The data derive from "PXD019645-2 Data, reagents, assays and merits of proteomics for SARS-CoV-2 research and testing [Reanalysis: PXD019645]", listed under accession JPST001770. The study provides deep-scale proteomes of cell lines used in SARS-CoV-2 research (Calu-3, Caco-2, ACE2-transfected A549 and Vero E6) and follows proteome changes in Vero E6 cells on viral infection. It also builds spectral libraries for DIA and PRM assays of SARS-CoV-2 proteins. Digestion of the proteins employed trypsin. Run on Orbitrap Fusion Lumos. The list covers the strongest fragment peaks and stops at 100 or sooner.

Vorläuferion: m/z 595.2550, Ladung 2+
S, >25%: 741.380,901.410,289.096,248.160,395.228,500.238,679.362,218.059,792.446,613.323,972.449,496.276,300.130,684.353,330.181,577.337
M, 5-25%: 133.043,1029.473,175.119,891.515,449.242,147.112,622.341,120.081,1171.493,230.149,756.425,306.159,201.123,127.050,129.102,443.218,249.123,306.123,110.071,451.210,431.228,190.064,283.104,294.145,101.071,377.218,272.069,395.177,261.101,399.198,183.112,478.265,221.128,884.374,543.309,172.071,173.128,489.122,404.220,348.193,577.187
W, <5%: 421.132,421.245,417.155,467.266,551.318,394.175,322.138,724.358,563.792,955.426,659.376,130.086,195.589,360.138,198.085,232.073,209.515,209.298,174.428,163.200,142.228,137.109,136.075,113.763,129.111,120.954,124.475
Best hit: C(+57.02)GAC(+57.02)GAIGHMR - 99%
PTMs: carbamidomethylation on C1 and carbamidomethylation on C4; Precursor mass error: +0.3 ppm; Intensity explained: 46%; Backbone bonds with an ion: 10 of 10; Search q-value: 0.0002; Observed mass: 1188.495 Da
Peak identities: 110.071 = Imm-H; 133.043 = a1; 175.119 = y1; 190.064 = a2; 218.059 = b2; 232.073 = int AC(+57.02); 261.101 = a3; 289.096 = b3; 306.159 = y2; 443.218 = y3; 451.210 = y8(2+); 500.238 = y4; 577.187 = b6; 613.323 = y5; 684.353 = y6; 724.358 = y7-NH3; 741.380 = y7; 901.410 = y8; 955.426 = y9-NH3; 972.449 = y9; 1029.473 = y10
Likely co-fragmented peptide: NGQVLGPGGHVR [z=2] - 172.071 = b2; 300.130 = b3; 399.198 = b4; 622.341 = y6; 679.362 = y7; 792.446 = y8; 891.515 = y9